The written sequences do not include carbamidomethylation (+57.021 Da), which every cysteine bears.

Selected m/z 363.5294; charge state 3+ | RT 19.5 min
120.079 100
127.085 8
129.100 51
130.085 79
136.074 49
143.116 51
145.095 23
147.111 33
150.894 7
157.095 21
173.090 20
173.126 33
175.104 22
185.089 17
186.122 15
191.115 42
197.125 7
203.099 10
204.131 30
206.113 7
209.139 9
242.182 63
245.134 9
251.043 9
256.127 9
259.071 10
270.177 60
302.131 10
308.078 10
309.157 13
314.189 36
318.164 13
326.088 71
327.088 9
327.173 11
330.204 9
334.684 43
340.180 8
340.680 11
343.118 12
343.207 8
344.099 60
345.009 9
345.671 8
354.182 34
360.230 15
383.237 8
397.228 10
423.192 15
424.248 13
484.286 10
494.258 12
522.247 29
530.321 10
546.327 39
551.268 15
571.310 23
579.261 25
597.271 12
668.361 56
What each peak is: F immonium = 120.079 | y1-18 = 129.100 | y1-17 = 130.085 | y1 = 147.111 | a2 = 175.104 | b2-18 = 185.089 | b2 = 203.099 | b3-18 = 256.127 | y6^2 = 334.684 | y3 = 383.237 | PSTH internal = 423.192 | y9^2 = 494.258 | y5 = 571.310 | y6 = 668.361
ID: TTAFPSTHVK
Estimated confidence: confident, 99%
Other candidates: -
Matched intensity: 33%
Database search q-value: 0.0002
Measured neutral mass: 1087.566 Da
Residues whose order the peaks leave open: A3-F4, S6-T7, H8-V9

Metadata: Organism of origin: Arabidopsis thaliana. Protein digestion was performed with trypsin. The fragmentation method was HCD, and the measurements were made on Orbitrap Exploris 480.